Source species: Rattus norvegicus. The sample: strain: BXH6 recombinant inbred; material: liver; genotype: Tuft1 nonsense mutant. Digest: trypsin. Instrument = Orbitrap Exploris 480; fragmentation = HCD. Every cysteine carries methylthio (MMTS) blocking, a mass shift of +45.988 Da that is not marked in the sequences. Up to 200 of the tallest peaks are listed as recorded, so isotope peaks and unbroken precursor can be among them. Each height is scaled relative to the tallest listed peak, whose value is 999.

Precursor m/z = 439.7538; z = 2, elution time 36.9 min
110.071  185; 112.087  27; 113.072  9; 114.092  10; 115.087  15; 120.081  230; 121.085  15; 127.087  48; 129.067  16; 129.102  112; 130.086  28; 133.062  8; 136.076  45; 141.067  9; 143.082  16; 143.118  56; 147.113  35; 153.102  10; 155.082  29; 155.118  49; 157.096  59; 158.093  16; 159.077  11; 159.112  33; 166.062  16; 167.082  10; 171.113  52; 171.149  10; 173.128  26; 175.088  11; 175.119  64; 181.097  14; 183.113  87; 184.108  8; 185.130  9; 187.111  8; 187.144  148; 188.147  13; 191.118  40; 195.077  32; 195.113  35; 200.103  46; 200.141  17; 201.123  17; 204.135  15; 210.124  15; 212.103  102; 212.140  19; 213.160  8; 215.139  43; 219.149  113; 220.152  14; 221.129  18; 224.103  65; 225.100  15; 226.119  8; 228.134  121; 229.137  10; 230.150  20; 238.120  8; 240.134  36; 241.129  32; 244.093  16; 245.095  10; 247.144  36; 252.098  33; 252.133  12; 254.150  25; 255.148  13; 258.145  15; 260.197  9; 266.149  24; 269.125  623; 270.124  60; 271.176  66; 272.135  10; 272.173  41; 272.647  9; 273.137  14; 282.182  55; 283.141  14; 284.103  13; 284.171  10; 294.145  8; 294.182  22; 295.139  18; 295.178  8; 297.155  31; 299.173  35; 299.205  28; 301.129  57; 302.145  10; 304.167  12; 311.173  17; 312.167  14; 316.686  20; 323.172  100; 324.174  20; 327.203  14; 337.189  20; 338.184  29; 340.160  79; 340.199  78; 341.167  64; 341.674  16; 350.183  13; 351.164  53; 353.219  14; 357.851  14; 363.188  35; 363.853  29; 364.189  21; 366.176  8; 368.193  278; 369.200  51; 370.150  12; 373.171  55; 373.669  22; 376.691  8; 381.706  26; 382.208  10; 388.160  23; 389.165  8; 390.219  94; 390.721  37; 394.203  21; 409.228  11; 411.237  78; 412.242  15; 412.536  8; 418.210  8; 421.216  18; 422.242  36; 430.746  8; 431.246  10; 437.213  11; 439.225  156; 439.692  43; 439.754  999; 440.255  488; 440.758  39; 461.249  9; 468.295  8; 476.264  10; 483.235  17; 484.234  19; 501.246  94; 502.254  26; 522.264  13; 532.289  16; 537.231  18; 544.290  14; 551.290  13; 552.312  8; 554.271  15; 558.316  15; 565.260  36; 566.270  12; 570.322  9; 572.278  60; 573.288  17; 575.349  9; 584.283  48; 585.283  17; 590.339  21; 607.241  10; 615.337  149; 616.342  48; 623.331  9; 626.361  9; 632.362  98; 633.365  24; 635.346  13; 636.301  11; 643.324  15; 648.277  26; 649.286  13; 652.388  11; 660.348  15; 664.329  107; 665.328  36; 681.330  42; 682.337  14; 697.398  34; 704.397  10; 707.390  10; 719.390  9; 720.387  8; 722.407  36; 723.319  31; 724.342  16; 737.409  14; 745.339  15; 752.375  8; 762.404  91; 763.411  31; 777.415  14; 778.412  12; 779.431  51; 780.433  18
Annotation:
y1 +R: 175.12
y2 +P: 272.17
y5 +GFR: 632.36
y5(2+): 316.69
y6 +F: 779.43
y6(2+): 390.22
b2 +VF: 247.14
b3 +G: 304.17
y1-NH3: 158.09
y2-NH3: 255.15
y4-NH3: 558.32
y5-NH3: 615.34
y6-NH3: 762.40
y6-NH3(2+): 381.71
a2: 219.15
parent-H2O(2+): 430.75
parent(2+): 439.75
immonium R-NH3: 112.09
immonium F: 120.08
immonium F M+1: 121.09
a2 M+1: 220.15
y6-NH3(2+) M+1: 382.21
y6(2+) M+1: 390.72
parent(2+) M+1: 440.26
parent(2+) M+2: 440.76
y5-NH3 M+1: 616.34
y5 M+1: 633.37
y6-NH3 M+1: 763.41
y6 M+1: 780.43
Possible identities:
1. VFGFRPR (good)
Theoretical neutral mass: 877.4923 Da | Precursor error: +0.9 ppm | Share of listed intensity explained: 33% | Backbone bonds with an ion: 5 of 6 | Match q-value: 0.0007 | Neutral mass: 877.493 Da | Stretches of unproven order: F4-R5